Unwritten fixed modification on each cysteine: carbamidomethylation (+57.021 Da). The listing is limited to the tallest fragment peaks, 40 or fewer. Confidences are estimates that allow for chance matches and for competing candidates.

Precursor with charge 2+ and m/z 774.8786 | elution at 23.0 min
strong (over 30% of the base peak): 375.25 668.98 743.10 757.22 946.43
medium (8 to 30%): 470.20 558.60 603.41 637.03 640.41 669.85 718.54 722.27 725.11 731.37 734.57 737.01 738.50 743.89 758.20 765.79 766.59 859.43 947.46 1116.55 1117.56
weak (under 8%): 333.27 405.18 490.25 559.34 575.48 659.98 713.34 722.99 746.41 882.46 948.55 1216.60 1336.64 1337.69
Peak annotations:
y3: 333.27
y4: 470.20
y7: 859.43
y8: 946.43
y10: 1116.55
y11 2+: 640.41
y12: 1336.64
y12 2+: 668.98
y13 2+: 718.54
b5: 490.25
b6: 603.41
b11: 1216.60
y12-H2O 2+: 659.98
a4: 405.18
a6: 575.48
p-H2O 2+: 765.79
y8 isotope: 947.46
y10 isotope: 1117.56
y12 isotope: 1337.69
Sequences that fit:
#1 LVGYGISNM(ox)QHGEK (almost certain)
Modified residues: oxidation on M9; Molecular formula: C66H105N19O22S; Precursor mass error: +1.6 ppm; Matched intensity: 41%; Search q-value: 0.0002; Observed mass: 1547.743 Da; Order taken from the database: N8-Q10, G12-K14

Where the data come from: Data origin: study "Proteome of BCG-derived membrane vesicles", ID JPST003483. The sample was taken from Mycobacterium tuberculosis variant bovis BCG. Sample conditions: strain: BCG; material: membrane vesicles; extract: SDS-PAGE in-gel tryptic digest. The proteins underwent trypsin digestion. Spectra were acquired on LTQ Orbitrap Velos Pro. Fragment m/z values are accurate only to about 0.5.